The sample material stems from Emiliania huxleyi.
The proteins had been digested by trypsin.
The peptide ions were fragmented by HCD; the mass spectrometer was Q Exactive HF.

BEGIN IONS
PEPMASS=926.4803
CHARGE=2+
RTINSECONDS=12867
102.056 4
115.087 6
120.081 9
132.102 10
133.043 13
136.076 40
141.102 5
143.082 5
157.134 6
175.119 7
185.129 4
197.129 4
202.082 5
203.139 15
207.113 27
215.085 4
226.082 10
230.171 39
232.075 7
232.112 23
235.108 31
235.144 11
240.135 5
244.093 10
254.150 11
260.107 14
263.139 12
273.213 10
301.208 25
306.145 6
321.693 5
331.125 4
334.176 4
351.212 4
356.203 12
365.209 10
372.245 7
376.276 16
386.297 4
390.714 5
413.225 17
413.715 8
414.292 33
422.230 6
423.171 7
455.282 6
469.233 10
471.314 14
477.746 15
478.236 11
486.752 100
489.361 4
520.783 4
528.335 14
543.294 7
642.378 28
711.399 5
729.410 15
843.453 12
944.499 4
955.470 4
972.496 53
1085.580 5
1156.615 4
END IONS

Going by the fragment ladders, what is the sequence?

In neutral form, the 2+ precursor at m/z 926.4803 has a mass of 1850.946 Da.

b series, read from the N-terminus, beginning at a proton (1.007):
b1 301.208: +300.201 = A with the terminal +229.16
b2 414.292: +113.084 = L/I
b3 471.314: +57.022 = G
b4 528.335: +57.021 = G
b5 642.378: +114.043 = N
b6 729.410: +87.032 = S
b7 843.453: +114.043 = N
b8 972.496: +129.043 = E
b9 1085.580: +113.084 = L/I
b10 1156.615: +71.035 = A
What remains between the final b ion and the whole peptide (MH+, less water)? 677.33 = a gap, not read here

Partial sequence: (tmt)-ALGGNSNELA<677.33>. L stands for leucine or isoleucine, which have the same mass.

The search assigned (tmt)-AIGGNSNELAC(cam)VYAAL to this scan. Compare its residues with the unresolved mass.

677.33 = C(cam)VYAAL (calculated 677.321)
Its calculated mass is 1850.940 Da, and the precursor gives 1850.946.

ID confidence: 99%
Peak annotations: 102.056: imm E, 132.102: y(1), 133.043: imm C(cam), 136.076: imm Y, 185.129: y(2)-H2O, 203.139: y(2), 230.171: cleaved tag, 273.213: a(1), 301.208: b(1), 306.145: int. YAA, 331.125: int. SNE, 334.176: int. VYA, 386.297: a(2), 414.292: b(2), 423.171: int. C(cam)VY, 471.314: b(3), 528.335: b(4), 642.378: b(5), 711.399: b(6)-H2O, 729.410: b(6), 843.453: b(7), 944.499: a(8), 955.470: b(8)-NH3, 972.496: b(8), 1085.580: b(9), 1156.615: b(10)